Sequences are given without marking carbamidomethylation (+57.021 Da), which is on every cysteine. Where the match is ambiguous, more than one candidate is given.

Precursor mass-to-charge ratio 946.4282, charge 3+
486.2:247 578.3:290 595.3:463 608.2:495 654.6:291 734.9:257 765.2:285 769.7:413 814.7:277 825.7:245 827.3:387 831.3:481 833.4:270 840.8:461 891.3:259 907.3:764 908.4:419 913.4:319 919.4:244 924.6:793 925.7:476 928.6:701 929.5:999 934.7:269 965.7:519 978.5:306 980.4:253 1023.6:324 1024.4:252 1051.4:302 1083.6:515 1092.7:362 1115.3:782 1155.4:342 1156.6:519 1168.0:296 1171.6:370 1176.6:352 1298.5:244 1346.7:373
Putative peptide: NGADHLLADAYSGHDGSPEM[Oxidation]QPAPQNK at M+1
Match confidence: favoured
Could also be: NGADHLLADAYSGHDGSPEM[Oxidation]Q[Deamidated]PAPQNK, outside chance
A deamidated peptide is hard to tell from a heavier isotope of the unmodified one.
From protein: NMDA receptor synaptonuclear signaling and neuronal migration factor (NSMF, Q6X4W1) | Residues: 42-68 | Taxon: Homo sapiens
Annotation, taking the likeliest candidate:
mz,ion
486.2,y4
929.5,y8
1155.4,y10 +PE
578.3,y10(2+)
965.7,y18(2+)
1115.3,y21(2+) +LAD
1171.6,y22(2+) +L
827.3,y23(3+) +H
608.2,b6
907.3,b9 +LAD
978.5,b10 +A
769.7,b15(2+)
908.4,b9 M+1

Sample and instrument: Organism(s): Homo sapiens. Sample details: strain: HEK293T; material: cell lysate; extract: FLAG-M2 immunoprecipitation, in-gel digest. Peptides were produced with trypsin as the protease. For these measurements the instrument was Orbitrap Fusion Lumos and fragmentation was done by CID. Fragment masses are of low resolution, good to about 0.5 m/z.